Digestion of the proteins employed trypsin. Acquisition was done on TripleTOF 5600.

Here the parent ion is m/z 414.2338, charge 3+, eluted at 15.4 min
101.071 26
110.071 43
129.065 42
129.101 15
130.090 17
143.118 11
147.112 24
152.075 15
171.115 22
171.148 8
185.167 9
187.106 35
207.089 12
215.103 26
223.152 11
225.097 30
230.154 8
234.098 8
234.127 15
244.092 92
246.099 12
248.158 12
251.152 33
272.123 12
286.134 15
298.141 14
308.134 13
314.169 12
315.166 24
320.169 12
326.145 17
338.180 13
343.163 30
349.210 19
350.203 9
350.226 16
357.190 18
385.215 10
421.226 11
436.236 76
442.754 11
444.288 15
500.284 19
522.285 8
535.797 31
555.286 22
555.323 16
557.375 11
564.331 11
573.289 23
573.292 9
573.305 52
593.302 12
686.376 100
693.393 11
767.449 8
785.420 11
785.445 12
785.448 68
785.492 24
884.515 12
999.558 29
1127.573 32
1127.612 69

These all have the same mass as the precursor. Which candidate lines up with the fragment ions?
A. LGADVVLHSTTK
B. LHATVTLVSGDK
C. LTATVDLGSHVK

Candidate A: LGADVVLHSTTK. Matches (b and y ions) = 14 for A, 3 for B and 2 for C.

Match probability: 99%
Explained peaks:
147.112,y1 +K
248.158,y2 +T
349.210,y3 +T
436.236,y4 +S
573.305,y5 +H
686.376,y6 +L
785.448,y7 +V
884.515,y8 +V
999.558,y9 +D
500.284,y9²⁺
535.797,y10²⁺ +A
1127.612,y11 +G
171.115,b2 +LG
555.323,b6
129.101,y1-H2O
230.154,y2-H2O
555.286,y5-H2O
767.449,y7-H2O
143.118,a2
101.071,internal GA-CO
129.065,internal GA
187.106,internal DV-CO
215.103,internal DV
244.092,internal GAD
251.152,internal LH
308.134,internal HST-H2O
326.145,internal HST
343.163,internal GADV
110.071,immonium H